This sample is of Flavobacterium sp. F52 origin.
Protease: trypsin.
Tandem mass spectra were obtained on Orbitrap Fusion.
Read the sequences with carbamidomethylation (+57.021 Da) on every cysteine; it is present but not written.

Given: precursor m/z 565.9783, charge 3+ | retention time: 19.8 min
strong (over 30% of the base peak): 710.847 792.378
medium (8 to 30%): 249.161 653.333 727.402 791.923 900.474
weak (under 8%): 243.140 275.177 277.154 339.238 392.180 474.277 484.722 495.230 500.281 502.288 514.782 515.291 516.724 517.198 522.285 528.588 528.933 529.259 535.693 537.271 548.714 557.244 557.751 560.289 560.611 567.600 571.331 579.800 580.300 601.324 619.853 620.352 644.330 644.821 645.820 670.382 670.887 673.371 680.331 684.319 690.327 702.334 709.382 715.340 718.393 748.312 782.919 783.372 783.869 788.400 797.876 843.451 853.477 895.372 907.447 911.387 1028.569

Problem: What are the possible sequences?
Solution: IEGGTPLKGEITPQGAK
Conf.: confident, 99%
Not ruled out: none

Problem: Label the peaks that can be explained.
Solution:
y5	500.281
y6	601.324
y8	843.451
y9	900.474
y10	1028.569
y10^2	514.782
y11^2	571.331
y12^2	619.853
y13^2	670.382
y15^2	727.402
y16^2	791.923
b9	853.477
y15-18^2	718.393
y16-18^2	782.919
b6-18	537.271
PLK internal	339.238
y12^2 isotope	620.352
y13^2 isotope	670.887
Apparently also in the isolation window: LYDFDRVDAQGNKR/3 at m/z 566.28, with b2 277.154, b3 392.180, y4 474.277, y6 673.371, y7 788.400